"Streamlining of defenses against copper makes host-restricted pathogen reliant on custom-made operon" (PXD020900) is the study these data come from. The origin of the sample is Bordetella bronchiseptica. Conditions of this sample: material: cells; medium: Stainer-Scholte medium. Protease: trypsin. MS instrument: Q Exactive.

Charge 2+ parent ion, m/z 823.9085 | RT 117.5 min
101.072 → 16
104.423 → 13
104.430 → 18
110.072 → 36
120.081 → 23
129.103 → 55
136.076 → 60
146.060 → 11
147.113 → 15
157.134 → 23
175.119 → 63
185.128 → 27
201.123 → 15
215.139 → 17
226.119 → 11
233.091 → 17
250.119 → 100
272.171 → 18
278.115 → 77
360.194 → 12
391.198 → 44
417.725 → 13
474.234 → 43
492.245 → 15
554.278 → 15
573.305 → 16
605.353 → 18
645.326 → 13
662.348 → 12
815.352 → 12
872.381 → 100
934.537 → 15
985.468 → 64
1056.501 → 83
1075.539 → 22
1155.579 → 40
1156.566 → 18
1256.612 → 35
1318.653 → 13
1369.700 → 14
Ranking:
1. NYLTVAIGC[+57.0215]TGGQHR	0.99
Modified residues: carbamidomethylation on C9
Chemical formula: C69H111N23O22S
Share of listed intensity explained: 78%
From protein: Nucleotide-binding protein BB4511 (BB4511, Q7WEX0)
Location: 245-259
Protein's organism: Bordetella bronchiseptica
Measured neutral mass: 1645.802 Da
Stretches of unproven order: N1-Y2, C9-T10, G11-H14
Peak annotations: imm Q = 101.072, imm H = 110.072, imm Y = 136.076, int. AI-CO = 157.134, y1 = 175.119, int. AI = 185.128, int. TV = 201.123, int. LT = 215.139, a2 = 250.119, b2 = 278.115, b3 = 391.198, b4-H2O = 474.234, b4 = 492.245, y5 = 554.278, b5-H2O = 573.305, b6-NH3 = 645.326, b6 = 662.348, y7 = 815.352, y8 = 872.381, y9 = 985.468, y10 = 1056.501, b10-H2O = 1075.539, y11 = 1155.579, y12 = 1256.612, y13 = 1369.700